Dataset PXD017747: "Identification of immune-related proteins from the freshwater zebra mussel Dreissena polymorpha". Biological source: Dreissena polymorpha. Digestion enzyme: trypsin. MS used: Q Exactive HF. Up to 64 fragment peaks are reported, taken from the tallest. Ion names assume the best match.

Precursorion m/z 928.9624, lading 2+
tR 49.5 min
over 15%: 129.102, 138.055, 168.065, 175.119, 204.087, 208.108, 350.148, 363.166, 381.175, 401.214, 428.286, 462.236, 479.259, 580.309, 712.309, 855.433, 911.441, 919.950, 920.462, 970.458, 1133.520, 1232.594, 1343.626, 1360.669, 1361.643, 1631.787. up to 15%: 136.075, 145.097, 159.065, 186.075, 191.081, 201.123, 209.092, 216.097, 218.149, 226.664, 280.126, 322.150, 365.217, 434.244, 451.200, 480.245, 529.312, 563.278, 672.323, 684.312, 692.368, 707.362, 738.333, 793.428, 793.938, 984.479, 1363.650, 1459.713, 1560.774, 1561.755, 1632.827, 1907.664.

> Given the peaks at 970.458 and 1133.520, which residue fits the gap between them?
The gap is 163.062, which matches tyrosine (Y), residue mass 163.063.

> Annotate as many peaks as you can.
ion	m/z
y1	175.119
y3	401.214
y4	529.312
y5	692.368
y6	855.433
y7	970.458
y8	1133.520
y9	1232.594
y10	1360.669
y11	1459.713
y12	1560.774
y13	1631.787
y10-17	1343.626
y10-17(2+)	672.323
b2-18	208.108
b2-17	209.092
b3-17	280.126
b4-17	381.175
b5-18	479.259
b5-17	480.245
b7-17	707.362
b9-18	984.479
precursor-18(2+)	919.950
precursor-17(2+)	920.462
internal TV	201.123
immonium Y	136.075

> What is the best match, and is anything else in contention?
QPATVQVYDYYKPER
Confidence: 0.99
Lower-ranked matches: none in contention

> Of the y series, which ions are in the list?
y1, y3, y4, y5, y6, y7, y8, y9, y10, y11, y12 and y13.

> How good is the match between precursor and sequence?
theoretical_mz=928.9625; error=-0.1 ppm.